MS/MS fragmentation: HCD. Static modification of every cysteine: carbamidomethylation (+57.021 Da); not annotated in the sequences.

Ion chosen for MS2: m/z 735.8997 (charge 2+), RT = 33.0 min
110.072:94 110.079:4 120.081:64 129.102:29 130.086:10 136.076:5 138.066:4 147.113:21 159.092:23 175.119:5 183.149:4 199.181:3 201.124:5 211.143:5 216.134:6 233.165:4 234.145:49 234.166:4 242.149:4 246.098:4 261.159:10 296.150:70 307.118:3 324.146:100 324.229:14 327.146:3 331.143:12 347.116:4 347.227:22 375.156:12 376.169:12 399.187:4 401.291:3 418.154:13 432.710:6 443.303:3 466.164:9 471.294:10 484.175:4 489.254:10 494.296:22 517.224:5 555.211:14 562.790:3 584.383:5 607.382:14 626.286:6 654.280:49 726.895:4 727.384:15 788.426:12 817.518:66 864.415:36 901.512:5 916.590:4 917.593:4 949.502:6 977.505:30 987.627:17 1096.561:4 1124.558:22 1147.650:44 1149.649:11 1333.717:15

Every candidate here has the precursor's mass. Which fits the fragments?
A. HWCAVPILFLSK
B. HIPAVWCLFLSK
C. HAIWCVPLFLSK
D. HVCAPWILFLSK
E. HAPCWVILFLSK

Option A. Matched b and y fragment ions: 21 for A, 12 for B, 12 for C, 13 for D and 13 for E.

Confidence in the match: 99%
Fragment matches:
| m/z | ion |
|---|---|
| 110.072 | imm H |
| 120.081 | imm F |
| 129.102 | y1-H2O |
| 130.086 | y1-NH3 |
| 147.113 | y1 |
| 159.092 | imm W |
| 183.149 | int. PI-CO |
| 201.124 | int. LS |
| 211.143 | int. PI |
| 216.134 | y2-H2O |
| 233.165 | int. LF-CO |
| 234.145 | y2 |
| 261.159 | int. LF |
| 296.150 | a2 |
| 324.146 | b2 |
| 324.229 | int. PIL |
| 331.143 | int. CAV |
| 347.116 | int. WC |
| 347.227 | y3 |
| 376.169 | b6++ |
| 418.154 | int. WCA |
| 432.710 | b7++ |
| 466.164 | b3-H2O |
| 471.294 | int. PILF |
| 484.175 | b3 |
| 489.254 | b8++ |
| 494.296 | y4 |
| 517.224 | int. WCAV |
| 555.211 | b4 |
| 562.790 | b9++ |
| 584.383 | int. PILFL |
| 607.382 | y5 |
| 626.286 | a5 |
| 654.280 | b5 |
| 726.895 | precursor-H2O++ |
| 727.384 | precursor-NH3++ |
| 817.518 | y7 |
| 864.415 | b7 |
| 916.590 | y8 |
| 917.593 | y8 iso1 |
| 949.502 | a8 |
| 977.505 | b8 |
| 987.627 | y9 |
| 1124.558 | b9 |
| 1147.650 | y10 |
| 1333.717 | y11 |